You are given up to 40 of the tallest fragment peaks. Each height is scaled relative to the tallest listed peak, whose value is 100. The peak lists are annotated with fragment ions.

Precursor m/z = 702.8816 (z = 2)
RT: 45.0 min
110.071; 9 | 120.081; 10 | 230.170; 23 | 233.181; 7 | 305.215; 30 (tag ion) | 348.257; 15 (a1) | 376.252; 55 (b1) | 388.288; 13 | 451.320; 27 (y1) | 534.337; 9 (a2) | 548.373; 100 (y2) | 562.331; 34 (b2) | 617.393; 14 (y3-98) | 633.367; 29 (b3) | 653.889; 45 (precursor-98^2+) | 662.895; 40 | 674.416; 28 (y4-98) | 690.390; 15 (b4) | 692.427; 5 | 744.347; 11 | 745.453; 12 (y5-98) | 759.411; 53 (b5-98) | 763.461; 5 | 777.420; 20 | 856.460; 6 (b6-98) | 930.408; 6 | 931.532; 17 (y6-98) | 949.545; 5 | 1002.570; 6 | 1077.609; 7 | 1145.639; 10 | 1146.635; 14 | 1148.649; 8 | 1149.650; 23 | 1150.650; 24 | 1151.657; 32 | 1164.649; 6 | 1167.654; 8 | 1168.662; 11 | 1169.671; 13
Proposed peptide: (+304.21)-AWAGS(+79.97)PK(+304.21) - 99%
Calculated monoisotopic mass: 1403.7459 Da
Precursor error: +1.9 ppm
Share of listed intensity explained: 61%
Backbone bonds with an ion: 6 of 6
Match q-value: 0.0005
Organism: Homo sapiens
Precursor neutral mass: 1403.749 Da
Stretches of unproven order: none

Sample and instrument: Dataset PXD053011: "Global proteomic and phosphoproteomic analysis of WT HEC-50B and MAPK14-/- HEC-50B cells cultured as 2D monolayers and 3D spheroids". Taxon: Homo sapiens. Conditions of this sample: strain: HEC-50B; material: cells; time: 12 days culture; extract: phosphopeptides (Fe-NTA enrichment); mixed conditions: wild type and MAPK14 knockout, 2D monolayer and 3D spheroid; fraction: 3. Protease for the digest: trypsin. Spectra were recorded on Orbitrap Exploris 480 using HCD fragmentation.